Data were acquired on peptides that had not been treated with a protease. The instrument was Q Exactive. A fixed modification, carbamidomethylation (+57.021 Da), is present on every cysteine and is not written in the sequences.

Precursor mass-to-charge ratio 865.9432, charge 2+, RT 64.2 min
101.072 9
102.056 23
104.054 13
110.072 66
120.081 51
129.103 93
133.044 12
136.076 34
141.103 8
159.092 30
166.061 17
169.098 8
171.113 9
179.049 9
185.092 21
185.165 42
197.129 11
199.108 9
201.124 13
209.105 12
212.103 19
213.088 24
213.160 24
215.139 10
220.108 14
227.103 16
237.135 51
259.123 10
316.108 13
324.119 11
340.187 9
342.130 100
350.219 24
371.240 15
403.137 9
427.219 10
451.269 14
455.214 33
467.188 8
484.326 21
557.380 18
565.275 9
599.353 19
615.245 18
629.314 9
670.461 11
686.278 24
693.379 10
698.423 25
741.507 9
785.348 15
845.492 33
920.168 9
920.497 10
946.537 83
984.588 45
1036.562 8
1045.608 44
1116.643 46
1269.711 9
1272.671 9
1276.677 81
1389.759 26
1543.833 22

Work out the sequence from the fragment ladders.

The precursor at m/z 865.9432, charge 2+, has a neutral mass of 1729.872 Da.

y-ion series, C-terminus onward, starting at 19.018 (water plus a proton):
y? 484.326: +465.308 = unidentified residues
y? 599.353: +115.027 = D
y? 698.423: +99.070 = V
y? 845.492: +147.069 = F
y? 946.537: +101.045 = T
y? 1045.608: +99.071 = V
y? 1116.643: +71.035 = A
y? 1276.677: +160.034 = C(+57.02)
y? 1389.759: +113.082 = L/I
The whole peptide (MH+) lies 341.12 above the last y ion, matching unidentified residues

b ladder from the N-terminus, baseline proton = 1.007:
b2 213.088: +212.081 = a mass that would fit D + P
b3 342.130: +129.042 = E
b4 455.214: +113.084 = L/I
b5 615.245: +160.031 = C(+57.02)
b6 686.278: +71.033 = A
b7 785.348: +99.070 = V

Result: (212.081 Da)ELCAVTFVD(465.308 Da), incomplete where a mass is shown. Each L may be isoleucine.

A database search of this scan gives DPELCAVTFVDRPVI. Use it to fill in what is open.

212.081 = DP (calculated 212.080)
465.308 = RPVI (calculated 465.306)
Its calculated mass is 1729.871 Da, and the precursor gives 1729.872.

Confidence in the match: firm
Ions assigned:
| m/z | ion |
|---|---|
| 102.056 | E immonium |
| 120.081 | F immonium |
| 133.044 | C(cam) immonium |
| 171.113 | int. AV |
| 185.092 | a2 |
| 197.129 | int. PV |
| 199.108 | int. PE-CO |
| 201.124 | int. VT |
| 213.088 | b2 |
| 213.160 | y2-H2O |
| 227.103 | int. PE |
| 324.119 | b3-H2O |
| 340.187 | int. PEL |
| 342.130 | b3 |
| 427.219 | a4 |
| 455.214 | b4 |
| 484.326 | y4 |
| 599.353 | y5 |
| 615.245 | b5 |
| 686.278 | b6 |
| 698.423 | y6 |
| 785.348 | b7 |
| 845.492 | y7 |
| 946.537 | y8 |
| 1045.608 | y9 |
| 1116.643 | y10 |
| 1276.677 | y11 |
| 1389.759 | y12 |